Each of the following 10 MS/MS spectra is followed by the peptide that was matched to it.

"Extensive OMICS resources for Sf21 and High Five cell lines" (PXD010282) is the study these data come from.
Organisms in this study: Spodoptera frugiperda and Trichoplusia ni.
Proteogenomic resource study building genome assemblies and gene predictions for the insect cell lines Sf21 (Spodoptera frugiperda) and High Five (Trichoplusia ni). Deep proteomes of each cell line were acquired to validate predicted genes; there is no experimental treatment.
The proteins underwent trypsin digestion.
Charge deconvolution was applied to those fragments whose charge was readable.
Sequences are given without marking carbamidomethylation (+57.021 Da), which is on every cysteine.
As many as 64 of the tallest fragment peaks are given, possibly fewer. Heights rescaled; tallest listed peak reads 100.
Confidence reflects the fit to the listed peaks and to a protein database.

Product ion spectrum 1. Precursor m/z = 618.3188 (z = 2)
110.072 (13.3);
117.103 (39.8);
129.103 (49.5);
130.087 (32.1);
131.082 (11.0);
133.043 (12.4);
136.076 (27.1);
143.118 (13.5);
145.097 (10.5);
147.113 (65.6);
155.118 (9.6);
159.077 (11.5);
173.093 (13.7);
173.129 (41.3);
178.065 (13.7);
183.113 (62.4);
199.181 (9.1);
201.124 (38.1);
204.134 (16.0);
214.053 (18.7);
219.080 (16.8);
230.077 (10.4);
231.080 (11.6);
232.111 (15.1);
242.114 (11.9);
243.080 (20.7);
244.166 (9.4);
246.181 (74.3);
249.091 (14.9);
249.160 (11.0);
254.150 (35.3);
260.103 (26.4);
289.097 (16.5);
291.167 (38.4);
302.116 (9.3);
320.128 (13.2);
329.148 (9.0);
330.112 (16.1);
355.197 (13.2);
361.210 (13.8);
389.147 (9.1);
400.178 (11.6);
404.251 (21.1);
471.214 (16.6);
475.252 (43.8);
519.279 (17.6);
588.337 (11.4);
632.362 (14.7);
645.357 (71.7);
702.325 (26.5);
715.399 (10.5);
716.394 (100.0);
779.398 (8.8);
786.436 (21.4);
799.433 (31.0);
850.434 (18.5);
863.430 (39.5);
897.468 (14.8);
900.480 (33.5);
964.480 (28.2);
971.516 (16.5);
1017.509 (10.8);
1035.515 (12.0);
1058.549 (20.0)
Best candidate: LSATM[Oxidation]AGINDVK
ID confidence: 0.98
Other candidates: none in contention
Modifications: oxidation on M5
Molecular formula: C51H90N14O19S
Observed mass: 1234.623 Da
Peak identities: 716.394 [y7]; 246.181 [y2]; 645.357 [y6]; 147.113 [y1]; 183.113 [b2-H2O]; 129.103 [y1-H2O]; 475.252 [y4]; 173.129 [a2]; 863.430 [y8]; 201.124 [b2]; 254.150 [b3-H2O]; 900.480 [y9-CH4SO]; 130.087 [y1-NH3]; 799.433 [y8-CH4SO]; 964.480 [y9]; 1058.549 [y11-CH4SO]; 219.080 [int(M[Oxidation]A)]; 971.516 [y10-CH4SO]; 249.091 [int(TM[Oxidation])]; 361.210 [y3]; 173.093 [int(AT)]; 320.128 [int(ATM[Oxidation])]; 355.197 [b4-H2O]; 1035.515 [y10]; 231.080 [int(TM[Oxidation]-H2O)]; 159.077 [int(SA)]; 588.337 [y5]; 131.082 [int(SA-CO)]; 1017.509 [y10-H2O]; 145.097 [int(AT-CO)]; 230.077 [int(ND)]; 244.166 [a3]; 302.116 [int(ATM[Oxidation]-H2O)]; 329.148 [int(NDV)]

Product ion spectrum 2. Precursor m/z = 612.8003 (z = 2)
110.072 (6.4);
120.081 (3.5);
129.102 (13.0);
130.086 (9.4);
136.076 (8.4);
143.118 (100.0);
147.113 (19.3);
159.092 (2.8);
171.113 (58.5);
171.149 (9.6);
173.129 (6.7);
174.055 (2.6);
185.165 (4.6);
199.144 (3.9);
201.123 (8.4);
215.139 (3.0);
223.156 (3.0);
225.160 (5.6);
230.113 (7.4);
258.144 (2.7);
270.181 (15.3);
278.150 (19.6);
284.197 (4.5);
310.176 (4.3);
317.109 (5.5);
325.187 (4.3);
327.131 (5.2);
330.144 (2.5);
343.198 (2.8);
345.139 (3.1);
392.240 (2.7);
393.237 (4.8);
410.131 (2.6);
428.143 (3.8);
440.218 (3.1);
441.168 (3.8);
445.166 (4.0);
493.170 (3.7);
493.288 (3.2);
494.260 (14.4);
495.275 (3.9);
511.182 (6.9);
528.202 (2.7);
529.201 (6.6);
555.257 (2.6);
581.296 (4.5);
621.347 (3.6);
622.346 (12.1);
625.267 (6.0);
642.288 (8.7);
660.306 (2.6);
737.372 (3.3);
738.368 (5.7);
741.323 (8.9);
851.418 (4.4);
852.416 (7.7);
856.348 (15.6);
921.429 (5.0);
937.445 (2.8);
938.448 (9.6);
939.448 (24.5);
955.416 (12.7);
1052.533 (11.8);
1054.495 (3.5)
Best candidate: GLVVDCSPSYK
ID confidence: 0.99
Other candidates: none in contention
Modifications: only the fixed ones
Molecular formula: C53H85N13O18S
Observed mass: 1223.586 Da
Peak identities: 143.118 [a2]; 171.113 [b2]; 147.113 [y1]; 856.348 [y7]; 270.181 [b3]; 494.260 [y4]; 129.102 [y1-H2O]; 955.416 [y8]; 171.149 [int(VV-CO)]; 130.086 [y1-NH3]; 741.323 [y6]; 136.076 [immonium Y]; 581.296 [y5]; 310.176 [y2]; 199.144 [int(VV)]; 1054.495 [y9]

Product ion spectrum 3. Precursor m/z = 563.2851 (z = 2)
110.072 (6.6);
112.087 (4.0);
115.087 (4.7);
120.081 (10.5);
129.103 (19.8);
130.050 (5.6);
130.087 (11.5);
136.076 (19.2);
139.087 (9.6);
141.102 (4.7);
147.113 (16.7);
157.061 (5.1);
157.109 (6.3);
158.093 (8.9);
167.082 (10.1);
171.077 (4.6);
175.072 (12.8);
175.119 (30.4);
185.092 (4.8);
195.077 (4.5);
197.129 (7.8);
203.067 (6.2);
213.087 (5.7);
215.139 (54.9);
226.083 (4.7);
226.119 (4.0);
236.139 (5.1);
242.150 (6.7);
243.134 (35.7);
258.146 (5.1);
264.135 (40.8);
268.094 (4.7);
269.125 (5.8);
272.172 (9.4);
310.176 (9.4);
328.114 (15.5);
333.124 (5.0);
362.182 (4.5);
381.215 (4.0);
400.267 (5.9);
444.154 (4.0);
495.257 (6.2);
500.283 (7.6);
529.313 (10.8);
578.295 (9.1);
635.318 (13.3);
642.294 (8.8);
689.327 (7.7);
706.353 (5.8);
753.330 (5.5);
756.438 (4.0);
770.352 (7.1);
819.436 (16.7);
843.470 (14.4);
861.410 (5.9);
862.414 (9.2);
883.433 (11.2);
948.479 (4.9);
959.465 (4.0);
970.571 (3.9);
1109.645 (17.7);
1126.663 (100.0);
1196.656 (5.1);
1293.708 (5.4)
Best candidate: LELQM[Oxidation]NAYK
ID confidence: 0.99
Other candidates: none in contention
Modifications: oxidation on M5
Molecular formula: C49H80N12O16S
Observed mass: 1124.556 Da
Peak identities: 215.139 [a2]; 243.134 [b2]; 129.103 [y1-H2O]; 136.076 [immonium Y]; 147.113 [y1]; 819.436 [y7-CH4SO]; 130.087 [y1-NH3]; 883.433 [y7]; 310.176 [y2]; 578.295 [y5-CH4SO]; 642.294 [y5]; 770.352 [y6]; 495.257 [y4]; 706.353 [y6-CH4SO]; 753.330 [y6-NH3]; 333.124 [int(M[Oxidation]NA)]; 948.479 [y8-CH4SO]; 381.215 [y3]

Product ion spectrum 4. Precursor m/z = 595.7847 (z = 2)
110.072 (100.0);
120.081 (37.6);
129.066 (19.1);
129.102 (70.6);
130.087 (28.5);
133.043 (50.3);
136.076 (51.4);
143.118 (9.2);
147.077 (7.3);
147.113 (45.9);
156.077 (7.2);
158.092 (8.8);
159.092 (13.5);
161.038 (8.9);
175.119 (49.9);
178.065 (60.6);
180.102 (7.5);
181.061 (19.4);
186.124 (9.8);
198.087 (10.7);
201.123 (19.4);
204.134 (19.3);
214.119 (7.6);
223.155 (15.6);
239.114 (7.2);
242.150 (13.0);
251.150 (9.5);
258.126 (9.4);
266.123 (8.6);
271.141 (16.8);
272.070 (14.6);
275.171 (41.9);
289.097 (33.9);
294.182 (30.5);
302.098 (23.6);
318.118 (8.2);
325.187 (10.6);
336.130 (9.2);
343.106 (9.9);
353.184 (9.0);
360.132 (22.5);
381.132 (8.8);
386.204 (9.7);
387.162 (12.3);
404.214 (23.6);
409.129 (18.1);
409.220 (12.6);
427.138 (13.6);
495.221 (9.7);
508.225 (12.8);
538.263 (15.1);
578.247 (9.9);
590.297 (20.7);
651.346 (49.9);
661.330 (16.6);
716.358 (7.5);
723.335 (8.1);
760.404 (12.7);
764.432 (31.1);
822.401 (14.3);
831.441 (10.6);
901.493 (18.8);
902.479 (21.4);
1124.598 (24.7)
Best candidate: ECHILEYAR
ID confidence: 0.98
Other candidates: none in contention
Modifications: only the fixed ones
Molecular formula: C51H79N15O16S
Observed mass: 1189.555 Da
Peak identities: 110.072 [immonium H]; 136.076 [immonium Y]; 133.043 [immonium C(cam)]; 175.119 [y1]; 651.346 [y5]; 764.432 [y6]; 901.493 [y7]; 409.129 [b3-H2O]; 538.263 [y4]; 272.070 [b2-H2O]; 427.138 [b3]; 409.220 [y3]; 158.092 [y1-NH3]
Probable second peptide in the scan: CQAAVAWEAGK, 2+, precursor 595.78. Ions: 147.113 [y1]; 204.134 [y2]; 275.171 [y3]; 289.097 [b2]; 360.132 [b3]; 404.214 [y4]; 590.297 [y5]; 661.330 [y6]; 760.404 [y7]; 831.441 [y8]; 902.479 [y9]

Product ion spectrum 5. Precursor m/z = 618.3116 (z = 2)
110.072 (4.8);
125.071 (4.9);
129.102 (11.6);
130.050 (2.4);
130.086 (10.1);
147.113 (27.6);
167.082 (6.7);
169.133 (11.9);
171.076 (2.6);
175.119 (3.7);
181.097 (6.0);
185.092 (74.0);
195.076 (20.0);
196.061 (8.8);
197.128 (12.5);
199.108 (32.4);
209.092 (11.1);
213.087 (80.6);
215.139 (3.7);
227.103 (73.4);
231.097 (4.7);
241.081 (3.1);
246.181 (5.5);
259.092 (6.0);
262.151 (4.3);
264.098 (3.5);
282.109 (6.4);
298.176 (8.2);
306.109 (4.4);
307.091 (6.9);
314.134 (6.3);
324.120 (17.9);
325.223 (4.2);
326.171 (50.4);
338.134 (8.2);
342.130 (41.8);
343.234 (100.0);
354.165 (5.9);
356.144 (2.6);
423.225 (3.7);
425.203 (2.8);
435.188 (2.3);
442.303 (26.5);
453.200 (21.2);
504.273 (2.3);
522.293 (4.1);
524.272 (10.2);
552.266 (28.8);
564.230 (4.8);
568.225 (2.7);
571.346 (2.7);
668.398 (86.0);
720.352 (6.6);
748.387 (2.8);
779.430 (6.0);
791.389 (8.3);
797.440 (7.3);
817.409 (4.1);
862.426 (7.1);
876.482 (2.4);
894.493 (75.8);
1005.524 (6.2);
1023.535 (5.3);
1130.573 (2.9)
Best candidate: DPEPEPEVPVK
ID confidence: 0.99
Other candidates: none in contention
Modifications: none
Molecular formula: C55H86N12O20
Observed mass: 1234.609 Da
Peak identities: 343.234 [y3]; 668.398 [y6]; 213.087 [b2]; 894.493 [y8]; 185.092 [a2]; 227.103 [int(PE)]; 326.171 [int(PEV)]; 342.130 [b3]; 199.108 [int(PE-CO)]; 552.266 [int(PEPEV)]; 147.113 [y1]; 442.303 [y4]; 453.200 [int(PEPE)]; 195.076 [b2-H2O]; 324.120 [b3-H2O]; 197.128 [int(VP)]; 169.133 [int(VP-CO)]; 129.102 [y1-H2O]; 209.092 [int(PE-H2O)]; 130.086 [y1-NH3]; 338.134 [int(EPE-H2O)]; 797.440 [y7]; 314.134 [a3]; 1005.524 [y9-H2O]; 779.430 [y7-H2O]; 246.181 [y2]; 1023.535 [y9]; 325.223 [y3-H2O]; 522.293 [int(PEVPV)]; 423.225 [int(PEVP)]; 568.225 [b5]; 571.346 [y5]; 356.144 [int(EPE)]; 876.482 [y8-H2O]

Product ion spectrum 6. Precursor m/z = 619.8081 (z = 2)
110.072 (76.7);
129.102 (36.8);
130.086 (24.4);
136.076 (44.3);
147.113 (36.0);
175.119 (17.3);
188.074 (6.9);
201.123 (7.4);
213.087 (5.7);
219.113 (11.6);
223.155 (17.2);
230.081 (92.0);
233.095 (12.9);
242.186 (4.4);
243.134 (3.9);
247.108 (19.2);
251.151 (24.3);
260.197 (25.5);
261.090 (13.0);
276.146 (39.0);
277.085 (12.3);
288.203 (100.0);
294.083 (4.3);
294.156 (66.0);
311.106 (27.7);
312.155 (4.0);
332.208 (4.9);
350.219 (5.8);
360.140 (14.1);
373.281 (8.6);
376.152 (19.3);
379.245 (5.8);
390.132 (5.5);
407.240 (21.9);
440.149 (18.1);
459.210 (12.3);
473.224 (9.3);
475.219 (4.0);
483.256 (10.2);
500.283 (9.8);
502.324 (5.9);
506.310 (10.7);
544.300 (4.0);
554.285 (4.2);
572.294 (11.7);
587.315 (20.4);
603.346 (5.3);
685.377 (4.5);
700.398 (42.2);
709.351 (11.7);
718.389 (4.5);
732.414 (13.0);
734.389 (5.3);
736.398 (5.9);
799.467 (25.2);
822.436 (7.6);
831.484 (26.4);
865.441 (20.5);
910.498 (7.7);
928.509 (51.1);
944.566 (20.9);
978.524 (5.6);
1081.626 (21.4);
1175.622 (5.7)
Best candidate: YM[Oxidation]EVLSPDLR
ID confidence: 0.99
Other candidates: none in contention
Modifications: oxidation on M2
Molecular formula: C54H87N13O18S
Observed mass: 1237.602 Da
Peak identities: 288.203 [y2]; 928.509 [y8]; 136.076 [immonium Y]; 700.398 [y6]; 311.106 [b2]; 799.467 [y7]; 587.315 [y5]; 376.152 [b3-CH4SO]; 247.108 [b2-CH4SO]; 440.149 [b3]; 175.119 [y1]; 483.256 [y4-NH3]; 500.283 [y4]; 910.498 [y8-H2O]; 475.219 [b4-CH4SO]

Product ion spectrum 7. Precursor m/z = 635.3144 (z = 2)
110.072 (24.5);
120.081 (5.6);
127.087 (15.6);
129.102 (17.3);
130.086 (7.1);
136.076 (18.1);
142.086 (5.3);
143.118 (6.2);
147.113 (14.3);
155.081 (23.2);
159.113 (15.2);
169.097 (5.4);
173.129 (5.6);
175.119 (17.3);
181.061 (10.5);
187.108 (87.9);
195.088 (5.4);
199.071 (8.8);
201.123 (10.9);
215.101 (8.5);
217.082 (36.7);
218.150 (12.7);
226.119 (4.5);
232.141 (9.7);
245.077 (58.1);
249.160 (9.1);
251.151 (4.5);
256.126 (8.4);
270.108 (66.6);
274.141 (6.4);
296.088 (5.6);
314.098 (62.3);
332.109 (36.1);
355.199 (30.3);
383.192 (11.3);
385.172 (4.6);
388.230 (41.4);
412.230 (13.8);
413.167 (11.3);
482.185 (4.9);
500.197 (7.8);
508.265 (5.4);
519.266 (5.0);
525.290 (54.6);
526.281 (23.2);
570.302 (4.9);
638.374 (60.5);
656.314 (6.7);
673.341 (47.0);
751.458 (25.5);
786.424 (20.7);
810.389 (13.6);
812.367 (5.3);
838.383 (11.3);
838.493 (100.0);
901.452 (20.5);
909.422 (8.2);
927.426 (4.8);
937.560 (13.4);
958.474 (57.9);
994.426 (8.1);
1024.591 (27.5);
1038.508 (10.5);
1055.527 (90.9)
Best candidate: DVPGDIFNGHAK
ID confidence: 0.99
Other candidates: none in contention
Modifications: none
Molecular formula: C56H84N16O18
Observed mass: 1268.614 Da
Peak identities: 1055.527 [y10]; 187.108 [a2]; 270.108 [int(PGD)]; 958.474 [y9]; 673.341 [y6]; 110.072 [immonium H]; 786.424 [y7]; 901.452 [y8]; 129.102 [y1-H2O]; 147.113 [y1]; 412.230 [y4]; 218.150 [y2]; 383.192 [int(PGDI)]; 201.123 [y2-NH3]; 1038.508 [y10-NH3]; 215.101 [b2]; 130.086 [y1-NH3]; 656.314 [y6-NH3]; 120.081 [immonium F]; 519.266 [y10-H2O++]

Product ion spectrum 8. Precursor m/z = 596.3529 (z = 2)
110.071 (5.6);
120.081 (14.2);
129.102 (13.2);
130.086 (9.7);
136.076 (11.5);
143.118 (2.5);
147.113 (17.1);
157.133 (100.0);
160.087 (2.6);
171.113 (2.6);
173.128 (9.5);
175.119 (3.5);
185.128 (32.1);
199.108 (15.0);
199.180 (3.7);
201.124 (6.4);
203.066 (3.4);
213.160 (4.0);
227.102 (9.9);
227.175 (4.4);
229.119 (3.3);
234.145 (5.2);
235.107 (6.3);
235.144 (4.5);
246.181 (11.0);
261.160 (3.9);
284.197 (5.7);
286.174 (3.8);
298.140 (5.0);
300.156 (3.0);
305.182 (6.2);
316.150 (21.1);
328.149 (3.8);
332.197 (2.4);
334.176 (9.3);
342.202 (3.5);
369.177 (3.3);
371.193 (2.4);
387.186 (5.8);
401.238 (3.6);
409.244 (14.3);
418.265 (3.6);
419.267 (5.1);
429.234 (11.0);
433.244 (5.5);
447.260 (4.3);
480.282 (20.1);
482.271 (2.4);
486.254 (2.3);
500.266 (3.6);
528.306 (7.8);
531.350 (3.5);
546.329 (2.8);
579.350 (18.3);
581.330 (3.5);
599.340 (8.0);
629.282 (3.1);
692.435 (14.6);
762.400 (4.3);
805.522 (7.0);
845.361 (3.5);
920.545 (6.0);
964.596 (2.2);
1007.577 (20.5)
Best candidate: ALSDLLVAYVK
ID confidence: 0.99
Other candidates: none in contention
Modifications: none
Molecular formula: C56H94N12O16
Observed mass: 1190.691 Da
Peak identities: 157.133 [a2]; 185.128 [b2]; 316.150 [int(LSD)]; 1007.577 [y9]; 480.282 [y4]; 579.350 [y5]; 147.113 [y1]; 692.435 [y6]; 409.244 [y3]; 129.102 [y1-H2O]; 136.076 [immonium Y]; 246.181 [y2]; 429.234 [int(LSDL)]; 130.086 [y1-NH3]; 173.128 [int(LS-CO)]; 334.176 [int(VAY)]; 805.522 [y7]; 201.124 [int(LS)]; 235.107 [int(AY)]; 920.545 [y8]; 387.186 [b4]; 284.197 [int(LVA)]; 433.244 [int(VAYV)]; 298.140 [int(LSD-H2O)]; 227.175 [int(LL)]; 447.260 [int(LVAY)]; 213.160 [int(LV)]; 199.180 [int(LL-CO)]; 342.202 [int(DLL)]; 203.066 [int(SD)]; 369.177 [b4-H2O]; 229.119 [int(DL)]; 171.113 [int(VA)]; 143.118 [int(VA-CO)]

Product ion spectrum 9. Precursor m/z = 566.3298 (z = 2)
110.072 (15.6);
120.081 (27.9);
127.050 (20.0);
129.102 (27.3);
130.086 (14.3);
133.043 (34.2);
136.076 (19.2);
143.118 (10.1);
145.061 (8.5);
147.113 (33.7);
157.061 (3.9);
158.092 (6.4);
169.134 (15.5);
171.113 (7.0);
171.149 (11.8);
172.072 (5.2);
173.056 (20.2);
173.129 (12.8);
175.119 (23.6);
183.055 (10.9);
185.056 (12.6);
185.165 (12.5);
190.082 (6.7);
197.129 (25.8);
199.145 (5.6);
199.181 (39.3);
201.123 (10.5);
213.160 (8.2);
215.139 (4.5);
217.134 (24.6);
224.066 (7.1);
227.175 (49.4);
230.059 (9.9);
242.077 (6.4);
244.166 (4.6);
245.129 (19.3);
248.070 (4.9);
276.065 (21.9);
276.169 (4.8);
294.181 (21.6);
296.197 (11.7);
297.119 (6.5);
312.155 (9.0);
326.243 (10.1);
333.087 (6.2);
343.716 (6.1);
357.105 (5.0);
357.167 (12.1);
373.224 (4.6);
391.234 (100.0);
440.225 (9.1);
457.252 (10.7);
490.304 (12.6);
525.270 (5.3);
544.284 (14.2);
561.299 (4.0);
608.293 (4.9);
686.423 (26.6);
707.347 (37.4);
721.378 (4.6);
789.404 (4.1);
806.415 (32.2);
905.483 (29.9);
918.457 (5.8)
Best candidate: ILVVYSPANR
ID confidence: 0.99
Other candidates: none in contention
Modifications: none
Molecular formula: C52H86N14O14
Observed mass: 1130.645 Da
Peak identities: 227.175 [b2]; 199.181 [a2]; 707.347 [y6]; 806.415 [y7]; 905.483 [y8]; 175.119 [y1]; 136.076 [immonium Y]; 544.284 [y5]; 457.252 [y4]; 326.243 [b3]; 440.225 [y4-NH3]; 158.092 [y1-NH3]

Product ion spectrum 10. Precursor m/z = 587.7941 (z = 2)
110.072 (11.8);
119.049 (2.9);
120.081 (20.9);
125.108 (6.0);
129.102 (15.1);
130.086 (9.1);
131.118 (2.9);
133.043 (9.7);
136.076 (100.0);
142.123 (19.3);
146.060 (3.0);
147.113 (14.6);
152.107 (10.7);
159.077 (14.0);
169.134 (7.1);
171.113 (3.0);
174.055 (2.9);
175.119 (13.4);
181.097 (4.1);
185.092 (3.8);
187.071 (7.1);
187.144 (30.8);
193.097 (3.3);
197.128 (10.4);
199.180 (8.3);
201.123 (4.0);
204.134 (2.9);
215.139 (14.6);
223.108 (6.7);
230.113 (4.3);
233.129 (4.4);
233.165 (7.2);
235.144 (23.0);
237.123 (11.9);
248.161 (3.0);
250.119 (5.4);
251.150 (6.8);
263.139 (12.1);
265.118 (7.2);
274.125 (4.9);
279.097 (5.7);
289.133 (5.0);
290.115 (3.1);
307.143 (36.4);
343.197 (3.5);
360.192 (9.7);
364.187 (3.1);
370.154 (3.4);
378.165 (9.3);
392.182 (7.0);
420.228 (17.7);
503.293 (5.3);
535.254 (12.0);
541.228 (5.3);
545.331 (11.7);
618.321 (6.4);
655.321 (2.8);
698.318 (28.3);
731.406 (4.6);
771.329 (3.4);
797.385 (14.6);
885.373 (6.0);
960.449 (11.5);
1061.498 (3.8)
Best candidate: LTYVYDLCK
ID confidence: 0.99
Other candidates: none in contention
Modifications: only the fixed ones
Molecular formula: C54H83N11O16S
Observed mass: 1173.574 Da
Peak identities: 136.076 [immonium Y]; 307.143 [y2]; 187.144 [a2]; 698.318 [y5]; 235.144 [int(YV-CO)]; 420.228 [y3]; 129.102 [y1-H2O]; 215.139 [b2]; 147.113 [y1]; 797.385 [y6]; 263.139 [int(YV)]; 535.254 [y4]; 237.123 [int(TY-CO)]; 960.449 [y7]; 197.128 [b2-H2O]; 360.192 [b3-H2O]; 133.043 [immonium C(cam)]; 378.165 [int(VYD)]; 130.086 [y1-NH3]; 265.118 [int(TY)]; 392.182 [int(YDL)]; 279.097 [int(YD)]; 541.228 [int(YVYD)]; 289.133 [y2-H2O]; 1061.498 [y8]; 290.115 [y2-NH3]; 364.187 [int(TYV)]